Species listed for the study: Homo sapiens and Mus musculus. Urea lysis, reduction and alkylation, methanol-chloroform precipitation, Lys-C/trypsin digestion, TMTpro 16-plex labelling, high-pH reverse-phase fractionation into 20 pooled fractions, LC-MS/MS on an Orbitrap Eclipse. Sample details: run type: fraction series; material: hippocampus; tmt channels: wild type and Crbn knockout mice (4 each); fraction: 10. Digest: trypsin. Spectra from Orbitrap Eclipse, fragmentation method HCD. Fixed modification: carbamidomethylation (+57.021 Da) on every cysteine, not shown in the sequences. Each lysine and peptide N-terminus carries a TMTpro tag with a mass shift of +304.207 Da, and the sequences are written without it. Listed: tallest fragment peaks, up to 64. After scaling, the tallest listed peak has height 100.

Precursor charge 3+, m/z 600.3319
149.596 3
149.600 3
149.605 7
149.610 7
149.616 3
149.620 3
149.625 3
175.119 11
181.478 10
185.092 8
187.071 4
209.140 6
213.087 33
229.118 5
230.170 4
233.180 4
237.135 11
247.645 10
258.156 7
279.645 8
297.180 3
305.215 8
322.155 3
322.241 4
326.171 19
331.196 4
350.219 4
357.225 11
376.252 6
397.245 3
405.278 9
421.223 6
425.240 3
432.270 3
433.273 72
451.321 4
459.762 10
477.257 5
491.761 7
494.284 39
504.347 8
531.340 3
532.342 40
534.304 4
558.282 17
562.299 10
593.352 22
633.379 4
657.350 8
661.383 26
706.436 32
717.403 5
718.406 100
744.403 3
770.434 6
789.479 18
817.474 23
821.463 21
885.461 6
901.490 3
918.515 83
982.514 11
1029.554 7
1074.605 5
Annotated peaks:
y1 +R 175.119
y2 +M[+15.9949] 322.155
y3 +V 421.223
y4 +H 558.282
y4 2+ 279.645
y5 +V 657.350
y6 +L 770.434
y7 +D 885.461
y8 +P 982.514
y8 2+ 491.761
b1 +Q 433.273
b2 +V 532.342
b3 +E 661.383
b4 +G 718.406
b5 +V 817.474
b7 +PD 1029.554
y2-CH4SO 258.156
y3-CH4SO 357.225
y4-CH4SO 494.284
y4-CH4SO 2+ 247.645
y5-CH4SO 593.352
y6-CH4SO 706.436
y7-CH4SO 821.463
y8-CH4SO 918.515
y8-CH4SO 2+ 459.762
y10-CH4SO 1074.605
a1 405.278
a2 504.347
a5 789.479
internal PD-CO 185.092
internal EG 187.071
internal VH-CO 209.140
internal PD 213.087
internal VE 229.118
internal VH 237.135
internal PDL 326.171
internal LVH 350.219
internal VPDL 425.240
internal PDLVH 562.299
intact tag 305.215
Rank 1: QVEGVPDLVHVM[+15.9949]R
P(correct): 0.99
Mods: oxidation on M12 | Elemental formula: C72[13C]7H132N20[15N]2O23S | Mass error: +0.4 ppm | Bonds covered: 12 of 12 | Source protein: Protein phosphatase 1A (Ppm1a, P49443) | Protein positions: 323-335 | Measured neutral mass: 1797.974 Da | Order not fixed by the main ion series: none